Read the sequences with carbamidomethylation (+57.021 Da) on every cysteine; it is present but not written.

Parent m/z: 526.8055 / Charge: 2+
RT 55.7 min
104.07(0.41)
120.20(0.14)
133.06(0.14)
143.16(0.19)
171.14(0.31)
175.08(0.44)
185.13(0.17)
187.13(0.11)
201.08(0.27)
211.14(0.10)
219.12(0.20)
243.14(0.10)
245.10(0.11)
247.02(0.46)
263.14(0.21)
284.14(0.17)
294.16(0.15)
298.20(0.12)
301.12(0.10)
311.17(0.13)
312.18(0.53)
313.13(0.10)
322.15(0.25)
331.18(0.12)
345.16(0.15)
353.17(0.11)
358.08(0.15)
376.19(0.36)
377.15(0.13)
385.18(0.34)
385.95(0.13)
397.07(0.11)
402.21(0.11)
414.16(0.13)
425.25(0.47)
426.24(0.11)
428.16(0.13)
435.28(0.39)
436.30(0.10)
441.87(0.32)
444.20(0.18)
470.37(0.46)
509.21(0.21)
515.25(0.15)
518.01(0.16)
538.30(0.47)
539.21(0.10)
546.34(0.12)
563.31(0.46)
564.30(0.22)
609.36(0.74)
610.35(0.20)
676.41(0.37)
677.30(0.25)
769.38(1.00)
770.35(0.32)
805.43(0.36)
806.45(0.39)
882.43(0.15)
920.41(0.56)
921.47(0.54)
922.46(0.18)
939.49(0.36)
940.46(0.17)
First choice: LGLCALIHR (confidence 0.99)
Mods: only the fixed ones; Chemical formula: C46H81N15O11S; Calculated mass: 1051.5961 Da; Precursor mass error: +0.4 ppm; Explained intensity: 44%; Backbone bonds with an ion: 8 of 8; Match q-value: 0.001; Observed mass: 1051.596 Da; Specificity: one end was not made by the enzyme
Fragment matches:
a2	143.16
b2	171.14
y1	175.08
b3	284.14
y2-H2O	294.16
y2	312.18
y6²⁺	385.18
y3	425.25
y7²⁺	441.87
b4	444.20
y8²⁺	470.37
b5	515.25
prec-H2O²⁺	518.01
y4	538.30
y4 iso1	539.21
y5	609.36
y6	769.38
y6 iso1	770.35
y7	882.43
y8	939.49
y8 iso1	940.46

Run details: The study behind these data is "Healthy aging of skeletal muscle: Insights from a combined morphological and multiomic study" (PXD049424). The sample was taken from Homo sapiens. Conditions of this sample: material: skeletal muscle biopsy; clinical group: healthy (no neuromuscular disorder); extract: whole tissue protein lysate, tryptic digest. Cleaved with trypsin. How were the spectra acquired? On Orbitrap Fusion Lumos, using HCD. The fragment scans are low resolution (about ±0.5 m/z).